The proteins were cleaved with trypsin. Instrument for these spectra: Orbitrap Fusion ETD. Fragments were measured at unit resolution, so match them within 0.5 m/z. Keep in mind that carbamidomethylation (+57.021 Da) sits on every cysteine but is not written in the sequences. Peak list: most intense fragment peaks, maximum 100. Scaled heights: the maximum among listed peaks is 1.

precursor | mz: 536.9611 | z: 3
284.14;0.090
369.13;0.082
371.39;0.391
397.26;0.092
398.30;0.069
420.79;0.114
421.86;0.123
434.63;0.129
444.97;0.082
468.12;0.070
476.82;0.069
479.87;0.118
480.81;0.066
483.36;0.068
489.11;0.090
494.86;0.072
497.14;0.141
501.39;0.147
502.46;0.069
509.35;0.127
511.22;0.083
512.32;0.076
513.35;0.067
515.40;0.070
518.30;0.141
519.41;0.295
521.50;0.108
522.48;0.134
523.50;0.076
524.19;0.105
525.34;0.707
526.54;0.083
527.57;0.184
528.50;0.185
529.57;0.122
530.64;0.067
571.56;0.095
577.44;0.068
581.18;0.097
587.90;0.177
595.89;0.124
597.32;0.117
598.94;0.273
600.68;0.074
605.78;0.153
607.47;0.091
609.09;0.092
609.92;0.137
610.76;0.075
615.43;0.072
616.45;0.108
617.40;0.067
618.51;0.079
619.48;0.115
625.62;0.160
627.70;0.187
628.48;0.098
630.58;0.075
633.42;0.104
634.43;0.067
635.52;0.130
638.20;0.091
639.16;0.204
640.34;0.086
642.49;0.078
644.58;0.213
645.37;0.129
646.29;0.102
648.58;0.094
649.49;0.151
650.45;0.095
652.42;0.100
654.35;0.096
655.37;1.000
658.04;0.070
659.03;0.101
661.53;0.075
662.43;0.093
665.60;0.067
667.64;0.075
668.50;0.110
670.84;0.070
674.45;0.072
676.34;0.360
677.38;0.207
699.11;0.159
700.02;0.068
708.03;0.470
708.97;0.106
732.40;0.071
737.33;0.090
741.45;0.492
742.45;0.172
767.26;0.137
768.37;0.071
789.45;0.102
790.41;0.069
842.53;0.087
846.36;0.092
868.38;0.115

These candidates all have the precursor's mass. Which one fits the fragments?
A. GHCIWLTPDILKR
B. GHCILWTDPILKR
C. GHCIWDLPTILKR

A (GHCIWLTPDILKR).

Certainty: 99%
Marked peaks:
371.39	y6++
421.86	y7++
468.12	b4
483.36	b8++
571.56	y9++
597.32	b10++
708.03	y11++
741.45	y6
742.45	y6 isotope
767.26	b6
768.37	b6 isotope
842.53	y7
868.38	b7